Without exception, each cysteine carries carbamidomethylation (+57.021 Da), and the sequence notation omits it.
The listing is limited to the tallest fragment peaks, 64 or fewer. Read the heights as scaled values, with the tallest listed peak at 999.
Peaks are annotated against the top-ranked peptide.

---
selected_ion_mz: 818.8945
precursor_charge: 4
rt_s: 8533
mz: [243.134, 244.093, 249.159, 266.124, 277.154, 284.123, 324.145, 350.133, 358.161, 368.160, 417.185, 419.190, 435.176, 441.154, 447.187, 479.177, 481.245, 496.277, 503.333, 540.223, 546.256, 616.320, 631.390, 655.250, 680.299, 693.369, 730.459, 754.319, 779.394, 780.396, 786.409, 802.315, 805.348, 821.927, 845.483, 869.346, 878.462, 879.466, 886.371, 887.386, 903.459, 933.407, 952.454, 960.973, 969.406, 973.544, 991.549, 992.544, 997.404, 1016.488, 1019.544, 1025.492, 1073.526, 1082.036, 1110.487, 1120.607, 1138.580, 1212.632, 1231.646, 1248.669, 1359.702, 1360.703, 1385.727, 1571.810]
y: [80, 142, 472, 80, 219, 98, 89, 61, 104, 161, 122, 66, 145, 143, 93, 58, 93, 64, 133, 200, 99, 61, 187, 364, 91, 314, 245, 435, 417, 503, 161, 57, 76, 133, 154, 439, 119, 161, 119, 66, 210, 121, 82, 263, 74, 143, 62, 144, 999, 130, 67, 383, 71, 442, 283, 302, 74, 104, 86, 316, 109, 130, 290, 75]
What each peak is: 503.333 [y4]; 631.390 [y5 +Q]; 730.459 [y6 +V]; 845.483 [y7 +D]; 973.544 [y8 +Q]; 1120.607 [y9 +F]; 1248.669 [y10 +Q]; 1385.727 [y11 +H]; 693.369 [y11++]; 1571.810 [y12 +W]; 786.409 [y12++]; 821.927 [y13++ +A]; 903.459 [y14++ +Y]; 960.973 [y15++ +D]; 1025.492 [y16++ +E]; 1082.036 [y17++ +L]; 1138.580 [y18++ +I]; 441.154 [b3 +(+42.01)-M(+15.99)NH]; 540.223 [b4 +V]; 655.250 [b5 +D]; 754.319 [b6 +V]; 869.346 [b7 +D]; 435.176 [b7++]; 997.404 [b8 +Q]; 1110.487 [b9 +I]; 1231.646 [y10-NH3]; 616.320 [y10-NH3++]; 952.454 [y15-NH3++]; 1016.488 [y16-H2O++]; 1073.526 [y17-NH3++]; 805.348 [b7-CH4SO]; 933.407 [b8-CH4SO]; 969.406 [a8]; 243.134 [int. LE]; 244.093 [int. DQ]; 266.124 [int. HQ]; 324.145 [int. WH]; 350.133 [int. DYA]; 358.161 [int. LED]; 479.177 [int. EDYA]
Matches: {"(+42.01)-M(+15.99)NHVDVDQILEDYAWHQFQDVQSLRK": "firm"}
Chemical formula: C144H214N40O46S; Theoretical neutral mass: 3271.5357 Da; Mass error: +4.0 ppm; Taxon: Caenorhabditis elegans; Order not shown by the fragments: M1-H3, S23-K26

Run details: Species listed for the study: Caenorhabditis elegans and Homo sapiens. Proteins were cut into peptides with trypsin. MS/MS on Q Exactive HF, fragmentation by HCD.